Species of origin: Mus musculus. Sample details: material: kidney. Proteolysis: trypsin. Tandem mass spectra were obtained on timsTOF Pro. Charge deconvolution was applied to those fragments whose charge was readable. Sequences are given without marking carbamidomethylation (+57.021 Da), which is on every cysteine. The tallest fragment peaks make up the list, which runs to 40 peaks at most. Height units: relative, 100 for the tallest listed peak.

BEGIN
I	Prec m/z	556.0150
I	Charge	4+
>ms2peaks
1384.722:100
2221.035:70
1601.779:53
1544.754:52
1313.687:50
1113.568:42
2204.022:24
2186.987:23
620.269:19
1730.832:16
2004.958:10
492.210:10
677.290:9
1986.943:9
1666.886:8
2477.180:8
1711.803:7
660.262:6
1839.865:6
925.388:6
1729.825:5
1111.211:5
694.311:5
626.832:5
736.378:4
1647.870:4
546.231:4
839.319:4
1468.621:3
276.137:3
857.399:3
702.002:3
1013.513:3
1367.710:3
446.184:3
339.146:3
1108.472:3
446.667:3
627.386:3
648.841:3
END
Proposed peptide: TDFQQGCAK(+72.02)TLYHSVHEK (tentative, 40%)
Observed mass: 2220.031 Da
Fragment matches:
276.137: int FQ
492.210: b4
546.231: b9-NH3(2+)
620.269: b5
660.262: b6-NH3
677.290: b6
736.378: y6
1108.472: b9
1113.568: y9
1313.687: y10
1367.710: y11-NH3
1384.722: y11
1544.754: y12
1601.779: y13
1729.825: y14
1839.865: y15-H2O
1986.943: y16-H2O
2004.958: y16
2221.035: prec